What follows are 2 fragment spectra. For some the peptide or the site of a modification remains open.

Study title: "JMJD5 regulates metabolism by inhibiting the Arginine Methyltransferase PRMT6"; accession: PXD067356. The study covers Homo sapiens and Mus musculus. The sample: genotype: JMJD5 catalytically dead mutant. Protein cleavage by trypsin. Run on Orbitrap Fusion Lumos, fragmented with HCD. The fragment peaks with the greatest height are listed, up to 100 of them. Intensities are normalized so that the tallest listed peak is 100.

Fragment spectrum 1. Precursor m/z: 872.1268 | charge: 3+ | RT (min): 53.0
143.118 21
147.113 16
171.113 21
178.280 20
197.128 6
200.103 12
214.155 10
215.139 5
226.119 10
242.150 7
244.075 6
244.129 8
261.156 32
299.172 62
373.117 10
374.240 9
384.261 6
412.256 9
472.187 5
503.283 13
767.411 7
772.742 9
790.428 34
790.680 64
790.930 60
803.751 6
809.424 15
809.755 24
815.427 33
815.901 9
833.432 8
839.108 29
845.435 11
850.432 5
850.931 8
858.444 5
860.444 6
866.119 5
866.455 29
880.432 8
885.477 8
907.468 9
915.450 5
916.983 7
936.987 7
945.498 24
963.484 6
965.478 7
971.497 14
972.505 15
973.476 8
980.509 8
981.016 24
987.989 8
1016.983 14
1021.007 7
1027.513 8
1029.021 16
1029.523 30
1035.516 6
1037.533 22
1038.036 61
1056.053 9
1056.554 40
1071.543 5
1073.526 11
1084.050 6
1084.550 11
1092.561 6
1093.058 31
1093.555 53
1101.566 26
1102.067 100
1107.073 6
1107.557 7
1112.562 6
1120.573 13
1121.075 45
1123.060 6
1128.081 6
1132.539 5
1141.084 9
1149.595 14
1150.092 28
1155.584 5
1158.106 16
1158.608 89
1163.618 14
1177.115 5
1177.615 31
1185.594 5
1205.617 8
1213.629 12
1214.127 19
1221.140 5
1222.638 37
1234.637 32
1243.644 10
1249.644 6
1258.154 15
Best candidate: VAQIQNAGLGEFRIRDLN(+0.98)DEINK
Estimated confidence: 55%
Observed mass: 2613.359 Da
Ion assignments: 147.113 y1 +K; 261.156 y2 +N; 374.240 y3 +I; 503.283 y4 +E; 767.411 y12^2; 860.444 y14^2 +GE; 916.983 y15^2 +L; 945.498 y16^2 +G; 981.016 y17^2 +A; 1038.036 y18^2 +N; 1102.067 y19^2 +Q; 1158.608 y20^2 +I; 772.742 y20^3; 1222.638 y21^2 +Q; 815.427 y21^3; 1258.154 y22^2 +A; 839.108 y22^3; 171.113 b2 +VA; 299.172 b3 +Q; 412.256 b4 +I; 1056.554 b19^2; 1121.075 b20^2 +E; 1177.615 b21^2 +I; 1234.637 b22^2 +N; 244.129 y2-NH3; 1213.629 y10-NH3; 936.987 y16-NH3^2; 972.505 y17-NH3^2; 1029.021 y18-H2O^2; 1029.523 y18-NH3^2; 1093.058 y19-H2O^2; 1093.555 y19-NH3^2; 1149.595 y20-H2O^2; 1150.092 y20-NH3^2; 1214.127 y21-NH3^2; 1249.644 y22-NH3^2; 1112.562 b20-NH3^2; 143.118 a2; 384.261 a4; 866.119 p-H2O^3; 866.455 p-NH3^3; 200.103 AQ internal; 214.155 QI-CO internal; 242.150 QI internal

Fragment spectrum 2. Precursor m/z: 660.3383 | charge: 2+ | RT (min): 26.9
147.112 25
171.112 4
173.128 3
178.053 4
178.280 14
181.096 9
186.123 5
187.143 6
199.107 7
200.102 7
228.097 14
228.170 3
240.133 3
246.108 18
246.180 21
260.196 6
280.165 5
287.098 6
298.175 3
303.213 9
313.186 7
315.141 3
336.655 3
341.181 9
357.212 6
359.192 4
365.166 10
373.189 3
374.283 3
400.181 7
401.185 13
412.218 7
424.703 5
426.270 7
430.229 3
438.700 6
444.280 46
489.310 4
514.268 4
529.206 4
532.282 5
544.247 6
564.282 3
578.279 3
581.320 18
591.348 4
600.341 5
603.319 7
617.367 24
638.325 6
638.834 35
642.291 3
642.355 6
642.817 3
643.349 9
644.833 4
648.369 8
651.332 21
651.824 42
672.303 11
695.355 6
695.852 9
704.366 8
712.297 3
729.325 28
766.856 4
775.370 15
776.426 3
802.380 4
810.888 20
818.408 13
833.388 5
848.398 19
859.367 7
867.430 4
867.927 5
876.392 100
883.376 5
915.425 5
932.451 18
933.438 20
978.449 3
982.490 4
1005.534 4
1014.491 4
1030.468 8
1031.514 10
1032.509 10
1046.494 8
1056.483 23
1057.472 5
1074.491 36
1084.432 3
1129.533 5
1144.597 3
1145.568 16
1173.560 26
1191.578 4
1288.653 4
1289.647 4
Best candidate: (+43.01)-DRTQQGFPTVK
Estimated confidence: 65%
Observed mass: 1318.662 Da
Ion assignments: 147.112 y1 +K; 246.180 y2 +V; 444.280 y4 +PT; 591.348 y5 +F; 648.369 y6 +G; 776.426 y7 +Q; 1005.534 y9 +TQ; 581.320 y10^2 +R; 315.141 b2 +(+43.01)-DR; 544.247 b4 +TQ; 672.303 b5 +Q; 336.655 b5^2; 729.325 b6 +G; 365.166 b6^2; 876.392 b7 +F; 438.700 b7^2; 1074.491 b9 +PT; 1173.560 b10 +V; 228.170 y2-H2O; 426.270 y4-H2O; 1144.597 y10-NH3; 712.297 b6-NH3; 859.367 b7-NH3; 1056.483 b9-H2O; 1057.472 b9-NH3; 578.279 b10-H2O^2; 848.398 a7; 1046.494 a9; 1145.568 a10; 651.332 p-H2O^2; 651.824 p-NH3^2; 171.112 PT-CO internal; 181.096 PT-H2O internal; 199.107 PT internal; 280.165 PTV-H2O internal; 298.175 PTV internal; 514.268 RTQQ internal